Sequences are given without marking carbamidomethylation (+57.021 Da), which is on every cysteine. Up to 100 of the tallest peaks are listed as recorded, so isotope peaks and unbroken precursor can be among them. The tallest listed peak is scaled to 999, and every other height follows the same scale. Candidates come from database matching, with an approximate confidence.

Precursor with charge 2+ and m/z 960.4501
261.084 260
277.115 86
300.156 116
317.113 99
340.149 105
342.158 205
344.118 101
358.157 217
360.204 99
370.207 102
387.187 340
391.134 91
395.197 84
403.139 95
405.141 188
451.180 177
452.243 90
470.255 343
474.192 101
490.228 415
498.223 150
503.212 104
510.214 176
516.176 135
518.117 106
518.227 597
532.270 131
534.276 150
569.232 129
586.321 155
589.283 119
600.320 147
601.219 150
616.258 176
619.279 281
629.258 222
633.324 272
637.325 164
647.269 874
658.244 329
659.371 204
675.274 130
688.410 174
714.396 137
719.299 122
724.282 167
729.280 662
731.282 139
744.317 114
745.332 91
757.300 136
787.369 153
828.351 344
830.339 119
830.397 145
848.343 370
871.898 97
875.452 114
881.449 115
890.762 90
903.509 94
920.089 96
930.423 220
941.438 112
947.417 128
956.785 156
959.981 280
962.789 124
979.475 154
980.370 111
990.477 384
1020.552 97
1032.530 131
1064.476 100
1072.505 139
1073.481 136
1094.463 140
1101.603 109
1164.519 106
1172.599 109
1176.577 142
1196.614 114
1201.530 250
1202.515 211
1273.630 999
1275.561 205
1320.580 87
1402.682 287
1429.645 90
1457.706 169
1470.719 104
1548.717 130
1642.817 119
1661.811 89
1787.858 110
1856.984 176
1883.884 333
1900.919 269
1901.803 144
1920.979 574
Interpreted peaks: {"1273.63": "y11", "647.27": "b6", "518.23": "b5", "990.48": "y8", "387.19": "ESGI internal", "1402.68": "y12", "619.28": "a6", "633.32": "y5", "629.26": "b6-H2O", "930.42": "b9", "405.14": "b4", "637.33": "y11(2+)", "830.40": "y15(2+)", "1176.58": "y10", "1072.51": "y9-NH3", "532.27": "y4", "1642.82": "y15-NH3", "300.16": "GIE internal", "744.32": "b7", "875.45": "y7", "745.33": "y6-NH3"}
Match: MESGIEPSVDLETLDER
Posterior probability: 0.99
Modifications: none; Chemical formula: C79H130N20O33S; Theoretical neutral mass: 1918.8830 Da; Error: +1.4 ppm; Matched intensity: 31%; Bond coverage: 9 of 16; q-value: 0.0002; Protein match: Glucose-induced degradation protein 8 homolog (GID8, Q9NWU2); Position in protein: 51-67; Protein's organism: Homo sapiens; Residues whose order the peaks leave open: M1-E2, S3-G4, S8-V9, L11-E12, L14-R17

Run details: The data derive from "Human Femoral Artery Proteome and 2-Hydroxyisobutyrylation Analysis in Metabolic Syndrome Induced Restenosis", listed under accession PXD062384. Biological source: Homo sapiens. Protease used: trypsin. Measured on timsTOF Pro. Charge deconvolution was applied to those fragments whose charge was readable.